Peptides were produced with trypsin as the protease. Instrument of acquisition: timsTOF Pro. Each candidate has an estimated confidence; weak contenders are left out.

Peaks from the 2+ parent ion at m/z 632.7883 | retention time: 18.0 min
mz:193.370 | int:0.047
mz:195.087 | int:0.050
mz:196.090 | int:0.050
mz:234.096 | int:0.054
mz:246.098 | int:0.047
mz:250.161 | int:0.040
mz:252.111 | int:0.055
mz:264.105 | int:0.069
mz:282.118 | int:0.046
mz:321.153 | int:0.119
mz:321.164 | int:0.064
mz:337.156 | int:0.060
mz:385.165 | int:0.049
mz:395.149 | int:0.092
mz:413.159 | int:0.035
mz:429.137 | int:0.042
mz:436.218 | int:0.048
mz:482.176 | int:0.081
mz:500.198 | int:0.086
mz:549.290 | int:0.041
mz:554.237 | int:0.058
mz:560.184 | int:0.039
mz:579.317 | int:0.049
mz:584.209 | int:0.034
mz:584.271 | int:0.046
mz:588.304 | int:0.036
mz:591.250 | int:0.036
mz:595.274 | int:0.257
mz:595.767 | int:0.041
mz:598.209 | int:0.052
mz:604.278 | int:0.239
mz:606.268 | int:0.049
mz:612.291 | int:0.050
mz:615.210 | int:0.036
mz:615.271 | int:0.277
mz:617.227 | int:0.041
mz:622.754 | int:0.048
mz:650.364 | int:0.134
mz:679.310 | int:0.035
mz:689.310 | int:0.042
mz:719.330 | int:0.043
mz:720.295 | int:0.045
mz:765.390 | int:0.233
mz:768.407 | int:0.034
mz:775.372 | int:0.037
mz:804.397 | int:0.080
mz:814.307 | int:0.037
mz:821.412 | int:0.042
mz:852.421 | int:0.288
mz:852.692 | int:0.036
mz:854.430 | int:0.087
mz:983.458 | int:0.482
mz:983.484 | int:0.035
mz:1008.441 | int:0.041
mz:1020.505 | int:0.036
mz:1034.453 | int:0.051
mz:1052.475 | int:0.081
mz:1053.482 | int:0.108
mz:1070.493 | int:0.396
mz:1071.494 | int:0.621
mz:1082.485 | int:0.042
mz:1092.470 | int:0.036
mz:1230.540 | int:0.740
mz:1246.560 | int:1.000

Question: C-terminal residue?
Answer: Arginine, written R.

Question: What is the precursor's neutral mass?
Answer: In daltons, 1263.562, from (m/z − 1.00728) × 2.

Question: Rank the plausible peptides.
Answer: GHSMSDAQLYR
Match confidence: 99%

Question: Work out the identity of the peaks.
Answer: y8 = 983.458; y9 = 1070.493; y7 = 852.421; y10-H2O(2+) = 595.274; y10(2+) = 604.278; y6 = 765.390; y5 = 650.364; y2-NH3 = 321.153; y9-NH3 = 1053.482; b4-H2O = 395.149; b5 = 500.198; b5-H2O = 482.176; y9-H2O = 1052.475; b3-H2O = 264.105; b2 = 195.087; a4 = 385.165; y4 = 579.317; b3 = 282.118; y10-NH3(2+) = 595.767; b8 = 814.307; b6 = 615.210; b4 = 413.159

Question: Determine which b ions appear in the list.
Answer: b2, b3, b4, b5, b6 and b8.

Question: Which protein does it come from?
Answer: Pyruvate dehydrogenase E1 component subunit alpha (pdhA, A0A1M5GET3), residues 244 to 254.

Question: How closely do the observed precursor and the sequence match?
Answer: We calculate m/z 632.7906, so the error is -3.6 ppm.

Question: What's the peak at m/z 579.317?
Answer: You are looking at y4 at m/z 579.317, which corresponds to the last 4 residues (QLYR), charge 1+.